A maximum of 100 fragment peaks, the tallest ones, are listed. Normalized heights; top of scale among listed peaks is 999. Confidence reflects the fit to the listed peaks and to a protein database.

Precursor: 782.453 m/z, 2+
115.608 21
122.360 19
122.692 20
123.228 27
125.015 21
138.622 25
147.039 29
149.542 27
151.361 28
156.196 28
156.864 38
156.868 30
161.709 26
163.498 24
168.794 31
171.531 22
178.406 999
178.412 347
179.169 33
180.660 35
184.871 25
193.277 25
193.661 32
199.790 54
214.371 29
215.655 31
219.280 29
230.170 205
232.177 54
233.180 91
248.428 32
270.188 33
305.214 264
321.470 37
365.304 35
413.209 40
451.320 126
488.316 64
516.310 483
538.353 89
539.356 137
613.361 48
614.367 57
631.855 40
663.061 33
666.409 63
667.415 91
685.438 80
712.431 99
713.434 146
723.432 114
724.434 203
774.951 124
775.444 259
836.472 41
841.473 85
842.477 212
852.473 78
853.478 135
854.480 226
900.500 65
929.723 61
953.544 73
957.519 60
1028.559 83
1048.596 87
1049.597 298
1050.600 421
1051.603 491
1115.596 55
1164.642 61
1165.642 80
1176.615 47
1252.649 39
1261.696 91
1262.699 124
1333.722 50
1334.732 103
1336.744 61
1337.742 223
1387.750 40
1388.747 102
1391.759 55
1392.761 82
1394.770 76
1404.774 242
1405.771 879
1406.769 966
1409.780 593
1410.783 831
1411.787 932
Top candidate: (tmtpro)-PNPVEGGASK(tmtpro) - probable
Modifications: a TMTpro tag on the N-terminus and a TMTpro tag on K10
Chemical formula: C56[13C]14H116N14[15N]4O21
Intensity explained: 12%
Backbone bonds with an ion: 7 of 9
From protein: Glutamate--cysteine ligase catalytic subunit (GCLC, P48506)
Position in protein: 162-171
Organism: Homo sapiens
Observed mass: 1562.891 Da
Identified fragments:
516.310	b2
305.214	intact tag
451.320	y1
723.432	y5
712.431	b4
538.353	y2
1048.596	y8
841.473	b5
852.473	y6
488.316	a2
666.409	y4
613.361	b3

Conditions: Material from Homo sapiens was analysed. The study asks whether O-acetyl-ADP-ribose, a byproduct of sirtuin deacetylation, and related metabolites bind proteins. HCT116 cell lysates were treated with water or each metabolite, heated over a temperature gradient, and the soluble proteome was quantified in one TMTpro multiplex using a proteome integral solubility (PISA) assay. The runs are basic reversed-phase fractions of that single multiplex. Conditions of this sample: strain: HCT116; material: cell lysate; extract: soluble fraction after 48-58 °C heat gradient; multiplexed treatments: water control, O-acetyl-ADP-ribose, ADP-ribose, nicotinamide, NAD, AMP (1 mM each). Protein digestion was performed with trypsin. Setup: Orbitrap Fusion Lumos, HCD.